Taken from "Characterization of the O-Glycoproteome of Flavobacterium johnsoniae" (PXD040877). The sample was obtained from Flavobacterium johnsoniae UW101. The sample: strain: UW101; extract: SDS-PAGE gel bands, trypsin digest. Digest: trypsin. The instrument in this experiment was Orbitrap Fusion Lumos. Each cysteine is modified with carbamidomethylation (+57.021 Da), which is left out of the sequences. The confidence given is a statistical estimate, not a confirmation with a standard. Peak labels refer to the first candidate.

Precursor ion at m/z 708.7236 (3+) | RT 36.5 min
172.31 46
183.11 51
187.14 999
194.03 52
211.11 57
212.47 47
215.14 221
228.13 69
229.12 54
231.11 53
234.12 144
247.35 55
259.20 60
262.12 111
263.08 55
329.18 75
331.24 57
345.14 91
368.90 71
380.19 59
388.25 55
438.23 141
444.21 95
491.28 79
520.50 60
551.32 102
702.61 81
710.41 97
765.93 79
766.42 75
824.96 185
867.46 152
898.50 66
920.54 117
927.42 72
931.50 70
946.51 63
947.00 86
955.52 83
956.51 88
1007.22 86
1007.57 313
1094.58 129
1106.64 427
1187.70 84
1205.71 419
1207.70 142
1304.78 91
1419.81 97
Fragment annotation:
491.28	y5+
920.54	y9+
1007.57	y10+ +S
1106.64	y11+ +V
1205.71	y12+ +V
1304.78	y13+ +V
1419.81	y14+ +D
710.41	y14++
824.96	y16++ +TQ
898.50	y17++ +F
955.52	y18++ +N
215.14	b2+ +TL
329.18	b3+ +N
1187.70	y12-H2O+
765.93	y15-NH3++
946.51	y18-H2O++
947.00	y18-NH3++
187.14	a2+
228.13	internal-LN
234.12	internal-NF-CO
262.12	internal-NF
345.14	internal-TQD
444.21	internal-TQDV
Suggested sequence: TLNFTQDVVVSTSKISGTVK
Certainty: 0.99
Calculated mass: 2123.1474 Da
Matched intensity: 67%
Cleavages seen: 10 of 19
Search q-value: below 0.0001
Organism: Flavobacterium johnsoniae
Order not fixed by the main ion series: T1-L2, T5-Q6, T12-I15, S16-K20